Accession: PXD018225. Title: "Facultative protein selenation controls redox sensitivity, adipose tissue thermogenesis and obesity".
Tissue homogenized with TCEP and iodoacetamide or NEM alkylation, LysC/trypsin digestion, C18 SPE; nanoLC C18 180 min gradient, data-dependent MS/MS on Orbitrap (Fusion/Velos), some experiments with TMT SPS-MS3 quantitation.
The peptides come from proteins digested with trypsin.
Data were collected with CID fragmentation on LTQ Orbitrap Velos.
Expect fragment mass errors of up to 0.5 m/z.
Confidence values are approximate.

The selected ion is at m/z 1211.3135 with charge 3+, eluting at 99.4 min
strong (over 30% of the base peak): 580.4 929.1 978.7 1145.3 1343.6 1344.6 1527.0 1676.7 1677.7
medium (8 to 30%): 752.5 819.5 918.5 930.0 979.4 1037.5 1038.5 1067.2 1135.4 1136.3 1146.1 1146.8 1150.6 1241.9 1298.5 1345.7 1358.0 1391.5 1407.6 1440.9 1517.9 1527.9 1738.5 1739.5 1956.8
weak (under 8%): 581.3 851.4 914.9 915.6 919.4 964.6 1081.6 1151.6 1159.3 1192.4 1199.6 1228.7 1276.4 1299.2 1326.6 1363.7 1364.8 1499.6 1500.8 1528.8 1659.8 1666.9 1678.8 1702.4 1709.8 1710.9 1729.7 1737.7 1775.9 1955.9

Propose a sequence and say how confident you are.
#1 [+229.1629]-ASNTSEVYFDGVK[+229.1629]VPSENVLGEVGDGFK[+229.1629] [secure]

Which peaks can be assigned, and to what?
580.4 (y3), 581.3 (y3 isotope), 752.5 (y5), 819.5 (b6), 851.4 (y6), 918.5 (b7), 919.4 (b7 isotope), 929.1 (b13^2), 978.7 (b14^2), 1037.5 (y8), 1038.5 (y8 isotope), 1067.2 (y16^2), 1081.6 (b8), 1135.4 (b17^2), 1136.3 (y18-H2O^2), 1145.3 (y18^2), 1150.6 (y9), 1151.6 (y9 isotope), 1192.4 (b18^2), 1228.7 (b9), 1241.9 (b19^2), 1276.4 (y20^2), 1298.5 (b20^2), 1343.6 (b10), 1344.6 (b10 isotope), 1358.0 (y21^2), 1363.7 (y11), 1391.5 (b22^2), 1407.6 (y22^2), 1440.9 (b23^2), 1499.6 (b12), 1517.9 (b25-H2O^2), 1527.0 (b25^2), 1659.8 (y14-NH3), 1676.7 (y14), 1677.7 (y14 isotope), 1775.9 (y15), 1955.9 (b14)

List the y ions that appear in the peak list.
y3, y5, y6, y8, y9, y11, y14, y15, y16, y18, y20, y21 and y22.